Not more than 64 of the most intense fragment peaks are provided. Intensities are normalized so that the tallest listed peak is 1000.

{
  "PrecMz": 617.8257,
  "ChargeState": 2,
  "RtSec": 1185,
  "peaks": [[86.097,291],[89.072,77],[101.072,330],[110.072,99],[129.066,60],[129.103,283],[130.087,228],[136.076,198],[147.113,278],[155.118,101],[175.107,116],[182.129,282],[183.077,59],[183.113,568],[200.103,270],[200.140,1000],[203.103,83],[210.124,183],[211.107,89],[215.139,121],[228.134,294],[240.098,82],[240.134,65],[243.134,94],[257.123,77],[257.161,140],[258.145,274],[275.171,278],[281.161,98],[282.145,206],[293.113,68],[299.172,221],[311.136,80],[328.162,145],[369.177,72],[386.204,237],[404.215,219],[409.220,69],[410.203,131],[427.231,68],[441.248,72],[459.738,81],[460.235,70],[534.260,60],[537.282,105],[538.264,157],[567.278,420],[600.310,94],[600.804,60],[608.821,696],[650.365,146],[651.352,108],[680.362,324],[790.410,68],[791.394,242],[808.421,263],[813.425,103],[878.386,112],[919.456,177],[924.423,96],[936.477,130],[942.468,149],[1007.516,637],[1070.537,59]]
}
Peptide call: QVAQQLYEQK (prob. 0.99)
Modified residues: none | Formula: C54H87N15O18 | Error: +1.2 ppm | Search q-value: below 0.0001 | Taxon: Photorhabdus laumondii | Observed mass: 1233.637 Da | Stretches of unproven order: Q1-V2
Peak labels: 200.140 is a2, 608.821 is precursor-18(2+), 1007.516 is y8, 567.278 is y4, 101.072 is a1, 680.362 is y5, 228.134 is b2, 86.097 is imm L/I, 129.103 is y1-18, 275.171 is y2, 147.113 is y1, 258.145 is y2-17, 200.103 is AQ internal, 808.421 is y6, 791.394 is y6-17, 386.204 is y3-18, 130.087 is y1-17, 299.172 is b3, 404.215 is y3, 282.145 is b3-17, 136.076 is imm Y, 210.124 is b2-18, 919.456 is y7-17, 538.264 is b5-17, 942.468 is b8-18, 650.365 is b6-18, 328.162 is AQQ internal, 257.161 is y2-18, 410.203 is b4-17, 936.477 is y7, 651.352 is b6-17, 537.282 is b5-18, 813.425 is b7-18, 281.161 is b3-18, 211.107 is b2-17, 459.738 is y7-18(2+), 257.123 is QQ internal, 441.248 is AQQL internal, 460.235 is y7-17(2+), 409.220 is b4-18, 427.231 is b4, 790.410 is y6-18, 293.113 is YE internal, 534.260 is QLYE internal, 1070.537 is b9-18

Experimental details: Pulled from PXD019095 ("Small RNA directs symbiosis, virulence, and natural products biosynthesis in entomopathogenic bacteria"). This one is from Photorhabdus laumondii. The sample was digested using trypsin. Spectra from Q Exactive.